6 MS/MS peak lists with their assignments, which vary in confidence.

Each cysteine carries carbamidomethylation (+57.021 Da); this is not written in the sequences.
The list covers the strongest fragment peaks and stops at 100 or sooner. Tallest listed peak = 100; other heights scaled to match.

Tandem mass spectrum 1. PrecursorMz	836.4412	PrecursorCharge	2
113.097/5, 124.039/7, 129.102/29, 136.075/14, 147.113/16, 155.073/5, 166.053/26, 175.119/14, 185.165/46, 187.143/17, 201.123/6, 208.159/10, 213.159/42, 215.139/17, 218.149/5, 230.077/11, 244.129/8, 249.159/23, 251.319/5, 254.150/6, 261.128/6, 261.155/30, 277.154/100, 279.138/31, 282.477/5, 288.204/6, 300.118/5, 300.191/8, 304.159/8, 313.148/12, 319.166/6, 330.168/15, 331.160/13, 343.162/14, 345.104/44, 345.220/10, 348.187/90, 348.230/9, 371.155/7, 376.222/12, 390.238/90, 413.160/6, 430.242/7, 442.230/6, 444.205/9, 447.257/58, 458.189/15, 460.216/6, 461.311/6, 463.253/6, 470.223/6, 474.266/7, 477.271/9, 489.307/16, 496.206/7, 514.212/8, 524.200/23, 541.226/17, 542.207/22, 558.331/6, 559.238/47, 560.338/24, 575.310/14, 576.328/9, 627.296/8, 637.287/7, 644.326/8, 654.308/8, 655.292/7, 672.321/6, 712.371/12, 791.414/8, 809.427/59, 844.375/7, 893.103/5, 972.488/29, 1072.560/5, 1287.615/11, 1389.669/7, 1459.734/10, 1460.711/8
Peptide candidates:
- LVATDTVYPHTGQAAK - 0.99
Mods: none; Share of listed intensity explained: 23%
Assignments:
129.102  y1-H2O
136.075  immonium Y
147.113  y1
185.165  a2
201.123  y2-NH3
213.159  b2
218.149  y2
474.266  y5
575.310  y6
644.326  y12++
712.371  y7
791.414  y8-H2O
809.427  y8
972.488  y9
1287.615  y12
1459.734  y14

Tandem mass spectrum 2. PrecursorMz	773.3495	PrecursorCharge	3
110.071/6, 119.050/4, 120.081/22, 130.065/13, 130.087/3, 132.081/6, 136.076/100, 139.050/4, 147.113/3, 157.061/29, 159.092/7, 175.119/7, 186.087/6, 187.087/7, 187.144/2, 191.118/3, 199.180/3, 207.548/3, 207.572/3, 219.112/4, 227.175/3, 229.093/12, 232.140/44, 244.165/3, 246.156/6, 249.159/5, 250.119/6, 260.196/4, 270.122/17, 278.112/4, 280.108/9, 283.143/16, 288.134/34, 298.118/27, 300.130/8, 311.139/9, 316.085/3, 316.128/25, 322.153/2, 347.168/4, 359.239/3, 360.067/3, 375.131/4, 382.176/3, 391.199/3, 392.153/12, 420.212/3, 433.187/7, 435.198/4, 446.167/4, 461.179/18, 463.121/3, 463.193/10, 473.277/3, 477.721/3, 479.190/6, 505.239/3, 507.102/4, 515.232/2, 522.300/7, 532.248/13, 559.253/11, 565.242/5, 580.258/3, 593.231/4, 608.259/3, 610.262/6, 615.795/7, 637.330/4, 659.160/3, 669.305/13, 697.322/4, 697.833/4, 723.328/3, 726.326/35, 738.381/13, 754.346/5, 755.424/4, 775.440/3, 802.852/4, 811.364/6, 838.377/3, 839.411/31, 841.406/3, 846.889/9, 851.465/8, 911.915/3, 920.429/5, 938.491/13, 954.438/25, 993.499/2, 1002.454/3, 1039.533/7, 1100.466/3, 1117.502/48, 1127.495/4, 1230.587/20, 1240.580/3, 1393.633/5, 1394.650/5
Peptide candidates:
- EWYFANNYIYDLGHNADGR - 0.99
Mods: none; Share of listed intensity explained: 70%
Assignments:
110.071  immonium H
120.081  immonium F
136.076  immonium Y
159.092  immonium W
175.119  y1
186.087  int. AN
191.118  int. FA-CO
219.112  int. FA
229.093  int. NN
232.140  y2
250.119  int. NY-CO
278.112  int. NY
283.143  int. YF-CO
288.134  a2
298.118  b2-H2O
300.130  int. ANN
311.139  int. YF
316.128  b2
347.168  y3
382.176  int. YFA
391.199  int. NYI
392.153  int. NNY
420.212  y8++
461.179  b3-H2O
463.193  int. ANNY
477.721  y9++
479.190  b3
505.239  int. NNYI
532.248  y5
559.253  y10++
608.259  b4-H2O
615.795  y11++
669.305  y6
697.322  y12++
726.326  y7
754.346  y13++
802.852  y14-NH3++
811.364  y14++
838.377  y15-NH3++
839.411  y8
846.889  y15++
911.915  y16-NH3++
920.429  y16++
954.438  y9
1100.466  y10-NH3
1117.502  y10
1230.587  y11
1393.633  y12

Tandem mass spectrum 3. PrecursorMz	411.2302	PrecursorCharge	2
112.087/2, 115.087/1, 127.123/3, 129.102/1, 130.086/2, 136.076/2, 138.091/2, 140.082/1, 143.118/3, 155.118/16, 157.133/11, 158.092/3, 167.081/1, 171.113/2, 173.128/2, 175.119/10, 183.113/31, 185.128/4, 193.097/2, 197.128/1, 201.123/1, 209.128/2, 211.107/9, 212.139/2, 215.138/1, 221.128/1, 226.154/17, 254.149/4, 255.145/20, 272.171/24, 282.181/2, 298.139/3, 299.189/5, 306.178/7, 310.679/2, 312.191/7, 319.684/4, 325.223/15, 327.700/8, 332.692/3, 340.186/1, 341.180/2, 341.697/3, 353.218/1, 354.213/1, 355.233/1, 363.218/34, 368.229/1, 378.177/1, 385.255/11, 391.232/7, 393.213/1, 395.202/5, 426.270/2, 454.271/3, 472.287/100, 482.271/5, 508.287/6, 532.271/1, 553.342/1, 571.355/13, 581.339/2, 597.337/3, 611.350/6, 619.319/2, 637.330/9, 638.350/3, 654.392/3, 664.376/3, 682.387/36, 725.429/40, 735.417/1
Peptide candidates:
- ALEIGYR - 0.45
- ALELGYR - 0.45
These differ only by I and L, which have the same mass.
Assignments, taking the likeliest candidate:
112.087  immonium R-NH3
136.076  immonium Y
157.133  a2
158.092  y1-NH3
175.119  y1
185.128  b2
378.177  y3-NH3
395.202  y3
508.287  y4
619.319  y5-H2O
637.330  y5

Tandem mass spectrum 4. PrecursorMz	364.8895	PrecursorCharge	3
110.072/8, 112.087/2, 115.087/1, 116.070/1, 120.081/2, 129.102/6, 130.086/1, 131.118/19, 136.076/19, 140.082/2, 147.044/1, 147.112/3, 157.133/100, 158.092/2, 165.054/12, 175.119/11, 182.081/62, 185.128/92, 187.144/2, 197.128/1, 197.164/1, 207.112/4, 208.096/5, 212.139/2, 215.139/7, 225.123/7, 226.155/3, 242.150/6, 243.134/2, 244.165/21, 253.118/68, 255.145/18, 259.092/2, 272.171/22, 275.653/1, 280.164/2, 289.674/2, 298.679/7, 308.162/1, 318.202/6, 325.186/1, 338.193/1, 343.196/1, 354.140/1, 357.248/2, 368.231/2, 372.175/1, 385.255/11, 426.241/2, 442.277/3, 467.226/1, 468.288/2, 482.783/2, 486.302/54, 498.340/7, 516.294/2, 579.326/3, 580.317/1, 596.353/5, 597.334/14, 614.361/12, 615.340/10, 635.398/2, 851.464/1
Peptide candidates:
- KISEHLLPR - 0.90
Mods: none; Share of listed intensity explained: 14%
Assignments:
110.072  immonium H
112.087  immonium R-NH3
158.092  y1-NH3
175.119  y1
255.145  y2-NH3
272.171  y2
318.202  y5++
368.231  y3-NH3
385.255  y3
426.241  y7++
482.783  y8++
498.340  y4
635.398  y5
851.464  y7

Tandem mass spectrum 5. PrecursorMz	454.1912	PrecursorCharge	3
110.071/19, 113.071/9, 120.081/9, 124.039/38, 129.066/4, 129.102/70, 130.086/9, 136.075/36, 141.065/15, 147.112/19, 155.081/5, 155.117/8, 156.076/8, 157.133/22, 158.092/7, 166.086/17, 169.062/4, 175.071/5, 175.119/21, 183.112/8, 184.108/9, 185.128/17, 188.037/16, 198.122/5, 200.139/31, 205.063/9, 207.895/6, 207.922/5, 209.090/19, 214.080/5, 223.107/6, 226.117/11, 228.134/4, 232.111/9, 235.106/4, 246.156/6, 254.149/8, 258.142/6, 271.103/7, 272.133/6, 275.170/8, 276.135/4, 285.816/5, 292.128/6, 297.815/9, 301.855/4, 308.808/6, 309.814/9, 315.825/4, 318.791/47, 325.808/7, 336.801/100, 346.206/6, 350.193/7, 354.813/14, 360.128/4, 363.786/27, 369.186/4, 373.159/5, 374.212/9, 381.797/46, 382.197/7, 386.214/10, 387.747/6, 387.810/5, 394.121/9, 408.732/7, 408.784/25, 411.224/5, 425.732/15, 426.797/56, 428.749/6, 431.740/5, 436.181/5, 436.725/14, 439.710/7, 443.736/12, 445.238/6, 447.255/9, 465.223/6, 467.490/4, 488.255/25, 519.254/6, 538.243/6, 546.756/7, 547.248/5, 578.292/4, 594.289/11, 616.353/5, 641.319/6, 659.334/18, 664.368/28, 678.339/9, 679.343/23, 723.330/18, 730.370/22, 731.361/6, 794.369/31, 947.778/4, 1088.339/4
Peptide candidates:
- GM(+15.99)YDDM(+15.99)KNQAR - 0.90
Mods: oxidation on M2 and oxidation on M6; Share of listed intensity explained: 11%
Assignments:
136.075  immonium Y
141.065  b2-CH4SO
158.092  y1-NH3
175.119  y1
205.063  b2
246.156  y2
374.212  y3
382.197  y6++
439.710  y7++
488.255  y4
616.353  y5

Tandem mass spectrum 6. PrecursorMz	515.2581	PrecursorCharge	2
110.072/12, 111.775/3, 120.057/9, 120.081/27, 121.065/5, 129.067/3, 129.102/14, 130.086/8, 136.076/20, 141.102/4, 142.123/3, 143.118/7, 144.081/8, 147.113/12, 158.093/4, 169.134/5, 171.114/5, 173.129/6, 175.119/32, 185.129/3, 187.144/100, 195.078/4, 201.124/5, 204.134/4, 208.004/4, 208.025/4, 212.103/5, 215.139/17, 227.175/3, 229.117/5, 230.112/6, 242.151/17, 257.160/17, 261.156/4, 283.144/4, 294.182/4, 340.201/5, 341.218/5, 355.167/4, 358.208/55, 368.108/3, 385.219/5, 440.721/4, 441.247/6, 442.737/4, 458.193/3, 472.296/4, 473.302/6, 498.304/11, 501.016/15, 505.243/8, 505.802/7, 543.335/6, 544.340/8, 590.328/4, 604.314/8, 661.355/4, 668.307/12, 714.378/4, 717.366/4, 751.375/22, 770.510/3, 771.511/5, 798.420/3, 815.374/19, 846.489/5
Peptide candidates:
- TLFYM(+15.99)PGGK - 0.99
Mods: oxidation on M5; Share of listed intensity explained: 52%
Assignments:
120.081  immonium F
129.102  y1-H2O
130.086  y1-NH3
136.076  immonium Y
147.113  y1
187.144  a2
204.134  y2
212.103  int. PGG
215.139  b2
261.156  y3
340.201  y4-H2O
358.208  y4
441.247  y5-CH4SO
505.243  y5
668.307  y6
751.375  y7-CH4SO
815.374  y7

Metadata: The peptides come from proteins digested with trypsin. Acquired on Q Exactive with HCD.